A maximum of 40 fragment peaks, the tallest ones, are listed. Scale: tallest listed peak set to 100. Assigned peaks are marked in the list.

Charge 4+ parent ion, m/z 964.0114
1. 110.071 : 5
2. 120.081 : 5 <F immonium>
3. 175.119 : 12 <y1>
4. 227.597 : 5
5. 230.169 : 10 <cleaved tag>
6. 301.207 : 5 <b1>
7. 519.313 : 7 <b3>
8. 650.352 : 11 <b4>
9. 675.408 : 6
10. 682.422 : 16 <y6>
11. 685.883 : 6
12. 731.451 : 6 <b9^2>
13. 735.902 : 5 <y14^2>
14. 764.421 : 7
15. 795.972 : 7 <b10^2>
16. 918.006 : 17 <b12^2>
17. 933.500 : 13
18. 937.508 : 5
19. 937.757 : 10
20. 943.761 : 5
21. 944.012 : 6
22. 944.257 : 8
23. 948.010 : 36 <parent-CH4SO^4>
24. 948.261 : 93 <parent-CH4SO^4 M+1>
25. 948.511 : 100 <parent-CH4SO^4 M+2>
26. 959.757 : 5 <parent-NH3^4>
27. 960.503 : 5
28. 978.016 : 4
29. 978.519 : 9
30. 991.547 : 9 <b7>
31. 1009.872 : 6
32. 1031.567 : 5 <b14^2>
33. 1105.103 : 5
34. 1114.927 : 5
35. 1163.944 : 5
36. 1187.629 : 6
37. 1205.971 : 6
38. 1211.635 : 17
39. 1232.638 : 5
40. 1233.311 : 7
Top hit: (tmt)-AFAMIIDK(tmt)LEEDINSSM(ox)TNSTAASRPPVTLR
Reliability: very likely, 90%
Other possibilities: none found
Calculated monoisotopic mass: 3852.0167 Da | Cleavages seen: 11 of 30 | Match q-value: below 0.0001 | From protein: Poly(rC)-binding protein 1 (Pcbp1, P60335) | Position in protein: 71-101 | Species: Mus musculus | Precursor neutral mass: 3852.016 Da

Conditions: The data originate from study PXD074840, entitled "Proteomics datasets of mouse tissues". The biological material was derived from Mus musculus. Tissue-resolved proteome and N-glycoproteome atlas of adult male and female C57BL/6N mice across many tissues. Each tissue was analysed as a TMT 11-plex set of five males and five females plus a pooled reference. Sample conditions: strain: C57BL/6N; sex: male and female mixed in TMT set. Proteins were proteolysed with trypsin. These are HCD spectra acquired on Orbitrap Exploris 240.